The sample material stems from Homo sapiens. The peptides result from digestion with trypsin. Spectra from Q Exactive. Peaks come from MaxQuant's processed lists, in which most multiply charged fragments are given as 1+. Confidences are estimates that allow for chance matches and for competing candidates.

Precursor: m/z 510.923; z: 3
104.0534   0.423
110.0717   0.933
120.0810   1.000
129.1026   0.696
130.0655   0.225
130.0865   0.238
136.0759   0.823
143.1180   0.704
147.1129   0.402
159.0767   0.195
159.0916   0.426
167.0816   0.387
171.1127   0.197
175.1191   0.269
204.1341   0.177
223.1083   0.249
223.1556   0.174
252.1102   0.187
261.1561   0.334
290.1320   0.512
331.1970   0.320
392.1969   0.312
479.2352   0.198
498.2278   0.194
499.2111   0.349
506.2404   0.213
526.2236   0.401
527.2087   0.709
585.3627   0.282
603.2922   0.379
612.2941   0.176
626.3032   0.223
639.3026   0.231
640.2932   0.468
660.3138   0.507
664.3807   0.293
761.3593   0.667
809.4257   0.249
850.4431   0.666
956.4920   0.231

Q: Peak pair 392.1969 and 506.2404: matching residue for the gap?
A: Delta = 114.0435; match: asparagine (N) (residue mass 114.0429).

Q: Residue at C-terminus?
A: K, that is, lysine.

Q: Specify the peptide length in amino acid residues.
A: Length: 14 residues.

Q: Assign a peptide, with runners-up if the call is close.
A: QMFHIITGPNMGGK (confidence 99%)

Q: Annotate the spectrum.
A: {"147.11": "y1+", "204.13": "y2+", "261.16": "y3+", "392.20": "y4+", "506.24": "y5+", "603.29": "y6+", "660.31": "y7+", "761.36": "y8+", "129.10": "y1-H2O+", "130.09": "y1-NH3+", "526.22": "b4-H2O+", "527.21": "b4-NH3+", "639.30": "b5-H2O+", "640.29": "b5-NH3+", "159.08": "int TG", "104.05": "imm M", "110.07": "imm H", "120.08": "imm F"}

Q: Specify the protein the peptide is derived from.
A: DNA mismatch repair protein Msh2 (MSH2, P43246), residues 662 to 675.

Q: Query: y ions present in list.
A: y1, y2, y3, y4, y5, y6, y7 and y8.

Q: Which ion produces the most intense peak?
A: The ion imm F gives the peak at m/z 120.0810; it corresponds to the immonium ion of phenylalanine.

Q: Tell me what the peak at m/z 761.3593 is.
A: You are looking at y8+ at m/z 761.3593, which corresponds to the last 8 residues (TGPNMGGK), charge 1+.